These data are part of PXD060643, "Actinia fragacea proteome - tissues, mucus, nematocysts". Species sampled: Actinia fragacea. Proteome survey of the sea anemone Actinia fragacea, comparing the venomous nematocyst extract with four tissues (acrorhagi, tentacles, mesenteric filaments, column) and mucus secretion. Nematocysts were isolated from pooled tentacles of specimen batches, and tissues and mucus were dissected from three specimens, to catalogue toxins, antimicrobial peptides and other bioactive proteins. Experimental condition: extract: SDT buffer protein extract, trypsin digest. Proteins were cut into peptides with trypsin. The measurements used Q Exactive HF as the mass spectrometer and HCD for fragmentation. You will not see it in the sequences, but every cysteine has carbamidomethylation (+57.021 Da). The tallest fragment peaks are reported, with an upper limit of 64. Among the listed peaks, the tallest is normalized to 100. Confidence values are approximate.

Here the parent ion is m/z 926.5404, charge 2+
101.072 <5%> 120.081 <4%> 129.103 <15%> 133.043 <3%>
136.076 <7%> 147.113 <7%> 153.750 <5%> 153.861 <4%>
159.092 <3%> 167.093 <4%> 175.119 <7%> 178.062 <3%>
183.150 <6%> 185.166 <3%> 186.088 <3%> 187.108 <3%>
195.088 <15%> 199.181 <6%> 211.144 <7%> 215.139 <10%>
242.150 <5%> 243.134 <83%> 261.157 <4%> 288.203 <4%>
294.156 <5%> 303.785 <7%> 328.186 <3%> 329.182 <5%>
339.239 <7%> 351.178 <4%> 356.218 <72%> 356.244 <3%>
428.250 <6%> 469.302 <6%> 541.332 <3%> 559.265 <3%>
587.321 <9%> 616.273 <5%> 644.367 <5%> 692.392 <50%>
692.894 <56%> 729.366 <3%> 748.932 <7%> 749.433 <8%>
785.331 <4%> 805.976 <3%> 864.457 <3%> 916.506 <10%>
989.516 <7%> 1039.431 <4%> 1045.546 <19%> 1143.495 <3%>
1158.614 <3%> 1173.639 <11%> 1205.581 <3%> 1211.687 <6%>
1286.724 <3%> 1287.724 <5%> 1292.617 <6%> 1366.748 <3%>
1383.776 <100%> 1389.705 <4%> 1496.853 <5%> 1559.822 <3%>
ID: IEIIPLKEQNCLIIR (confident, 99%)
Formula: C83H146N22O23S
Explained intensity: 72%
Backbone bonds with an ion: 9 of 14
Observed mass: 1851.066 Da
Order taken from the database: I1-E2, Q9-I13
Identified fragments:
mz,ion
101.07,imm. Q
133.04,imm. C(cam)
175.12,y1
183.15,int(IP-CO)
211.14,int(IP)
215.14,a2
243.13,b2
288.20,y2
339.24,int(PLK)
356.22,b3
469.30,b4
587.32,y9 2+
692.39,y11 2+
692.89,y11 2+ 13C
748.93,y12 2+
749.43,y12 2+ 13C
916.51,y7
1045.55,y8
1173.64,y9
1286.72,y10
1287.72,y10 13C
1366.75,y11-NH3
1383.78,y11
1496.85,y12